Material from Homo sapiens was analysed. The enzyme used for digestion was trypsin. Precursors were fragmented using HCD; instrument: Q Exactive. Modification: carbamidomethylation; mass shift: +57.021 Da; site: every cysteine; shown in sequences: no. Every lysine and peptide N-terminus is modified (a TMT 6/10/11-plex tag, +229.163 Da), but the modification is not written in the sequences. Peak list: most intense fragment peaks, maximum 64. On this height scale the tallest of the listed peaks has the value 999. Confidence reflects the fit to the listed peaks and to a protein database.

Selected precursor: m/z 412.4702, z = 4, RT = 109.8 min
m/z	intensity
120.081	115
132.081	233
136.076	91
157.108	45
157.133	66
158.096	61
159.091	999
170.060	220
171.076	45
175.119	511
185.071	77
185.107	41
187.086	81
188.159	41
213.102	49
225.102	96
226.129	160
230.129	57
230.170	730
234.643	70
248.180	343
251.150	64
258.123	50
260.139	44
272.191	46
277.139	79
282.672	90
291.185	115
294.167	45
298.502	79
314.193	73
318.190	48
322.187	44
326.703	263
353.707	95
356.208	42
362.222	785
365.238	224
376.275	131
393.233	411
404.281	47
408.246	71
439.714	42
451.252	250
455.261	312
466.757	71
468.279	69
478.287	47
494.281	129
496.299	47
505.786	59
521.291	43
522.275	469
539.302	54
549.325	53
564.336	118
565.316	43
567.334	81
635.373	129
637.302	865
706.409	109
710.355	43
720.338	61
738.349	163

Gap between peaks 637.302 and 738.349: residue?
gap=101.047; residue=threonine (T); residue mass=101.048

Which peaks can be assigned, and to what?
y1 175.119; y3 468.279; y3^2 234.643; y4^2 291.185; y5^2 326.703; y6^2 362.222; y7^2 455.261; y8^2 505.786; b1 393.233; b2 522.275; b3 637.302; b4 738.349; y1-18 157.108; y2-17 314.193; y3-17 451.252; y3-17^2 226.129; y4-17 564.336; y4-17^2 282.672; y5-17 635.373; y5-17^2 318.190; y6-17 706.409; y6-17^2 353.707; b4-18 720.338; a1 365.238; a2 494.281; a4 710.355; int WA-28 230.129; int LH 251.150; int WA 258.123; int HR 294.167; int ALH 322.187; int ALHR 478.287; immonium Y 136.076; immonium W 159.091; tag ion 230.170

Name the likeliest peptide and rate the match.
* YEDTWAALHRR - firm

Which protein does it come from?
Dysbindin (DTNBP1, Q96EV8), residues 55 to 65.